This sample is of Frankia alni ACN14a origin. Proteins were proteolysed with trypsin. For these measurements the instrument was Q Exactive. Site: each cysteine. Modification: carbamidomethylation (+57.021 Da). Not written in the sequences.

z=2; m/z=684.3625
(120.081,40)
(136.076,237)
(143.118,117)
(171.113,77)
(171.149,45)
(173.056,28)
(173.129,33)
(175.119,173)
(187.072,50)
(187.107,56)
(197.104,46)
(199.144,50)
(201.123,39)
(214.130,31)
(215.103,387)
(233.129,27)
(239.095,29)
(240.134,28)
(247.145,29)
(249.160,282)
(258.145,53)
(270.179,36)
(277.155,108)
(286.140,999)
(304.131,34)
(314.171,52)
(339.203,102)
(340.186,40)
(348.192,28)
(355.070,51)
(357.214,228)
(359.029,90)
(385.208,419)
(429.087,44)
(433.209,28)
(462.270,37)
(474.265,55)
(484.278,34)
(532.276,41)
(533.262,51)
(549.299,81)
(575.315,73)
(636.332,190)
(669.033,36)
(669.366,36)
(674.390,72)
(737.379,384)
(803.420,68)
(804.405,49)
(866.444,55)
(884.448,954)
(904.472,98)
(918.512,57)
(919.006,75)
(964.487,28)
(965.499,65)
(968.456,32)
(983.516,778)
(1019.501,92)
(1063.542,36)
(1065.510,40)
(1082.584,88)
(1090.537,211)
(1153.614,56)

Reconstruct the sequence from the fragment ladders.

Precursor m/z = 684.3625, charge = 2+, neutral mass = 1366.710 Da.

y ladder, starting at 19.018 for water plus a proton, read from the C-terminus:
y1 175.119: +156.101 = R
y ion 462.270: +287.151 = a gap that fits M + R (order open)
y ion 549.299: +87.029 = S
y ion 636.332: +87.033 = S
y ion 737.379: +101.047 = T
y ion 884.448: +147.069 = F
y ion 983.516: +99.068 = V
y ion 1082.584: +99.068 = V
y ion 1153.614: +71.030 = A
Beyond the last y ion, up to the whole peptide (MH+): 214.10 = a gap that fits D + V (order open)

b fragments, read from the N-terminus, starting with one proton (1.007):
b2 215.103: +214.096 = a gap that fits D + V (order open)
b3 286.140: +71.037 = A
b4 385.208: +99.068 = V
b5 484.278: +99.070 = V

Sequence with mass gaps: (214.096 Da)AVVFTSS(287.151 Da)R.

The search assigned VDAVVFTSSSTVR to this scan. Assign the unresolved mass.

- VD: calculated 214.095, observed 214.096
- STV: calculated 287.148, observed 287.151
Peptide mass: 1366.709 Da (calculated).

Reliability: secure
Interpreted peaks: 120.081 = immonium F | 143.118 = int. AV-CO | 171.113 = int. AV | 171.149 = int. VV-CO | 173.129 = int. TV-CO | 175.119 = y1 | 187.072 = int. DA | 187.107 = a2 | 199.144 = int. VV | 201.123 = int. TV | 215.103 = b2 | 247.145 = int. VF | 258.145 = a3 | 270.179 = int. AVV | 286.140 = b3 | 357.214 = a4 | 385.208 = b4 | 462.270 = y4 | 484.278 = b5 | 532.276 = y5-NH3 | 549.299 = y5 | 636.332 = y6 | 737.379 = y7 | 866.444 = y8-H2O | 884.448 = y8 | 965.499 = y9-H2O | 983.516 = y9 | 1082.584 = y10 | 1153.614 = y11
Probable co-eluting peptide: LYADTEVTGLER, charge 2, m/z 683.85; its peaks: 277.155 = b2 | 348.192 = b3 | 474.265 = y4 | 575.315 = y5 | 904.472 = y8 | 1019.501 = y9 | 1090.537 = y10